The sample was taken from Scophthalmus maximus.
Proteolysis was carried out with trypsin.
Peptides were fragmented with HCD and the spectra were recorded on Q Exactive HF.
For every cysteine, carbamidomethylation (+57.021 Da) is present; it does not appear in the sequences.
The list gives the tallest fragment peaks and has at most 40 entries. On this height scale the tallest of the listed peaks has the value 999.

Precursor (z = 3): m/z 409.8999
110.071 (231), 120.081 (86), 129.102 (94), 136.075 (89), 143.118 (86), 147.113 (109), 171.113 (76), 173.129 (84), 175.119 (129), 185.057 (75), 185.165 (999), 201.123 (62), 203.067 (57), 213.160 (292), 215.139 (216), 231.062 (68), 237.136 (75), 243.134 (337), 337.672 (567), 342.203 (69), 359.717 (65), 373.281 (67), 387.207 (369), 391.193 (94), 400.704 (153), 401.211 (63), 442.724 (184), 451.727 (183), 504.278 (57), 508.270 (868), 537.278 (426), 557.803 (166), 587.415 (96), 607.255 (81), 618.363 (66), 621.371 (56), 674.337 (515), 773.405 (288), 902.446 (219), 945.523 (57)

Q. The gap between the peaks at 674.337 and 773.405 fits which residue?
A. A residue mass of 99.068, that of valine (V), matches the observed gap of 99.068.

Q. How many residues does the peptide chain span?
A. Length: 10 residues.

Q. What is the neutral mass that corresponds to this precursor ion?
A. Applying (m/z − 1.00728) × 3 yields 1226.678 Da.

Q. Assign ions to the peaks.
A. 185.165 a2, 508.270 y8^2+, 337.672 y5^2+, 674.337 y5, 537.278 y4, 387.207 y6^2+, 243.134 internal LE, 213.160 b2, 773.405 y6, 110.071 immonium H, 902.446 y7, 215.139 internal LE-CO, 442.724 y7-H2O^2+, 451.727 y7^2+, 557.803 y9^2+, 175.119 y1, 120.081 immonium F, 237.136 internal VH, 342.203 internal VLE

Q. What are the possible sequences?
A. LVLEVHQFSR (near certain)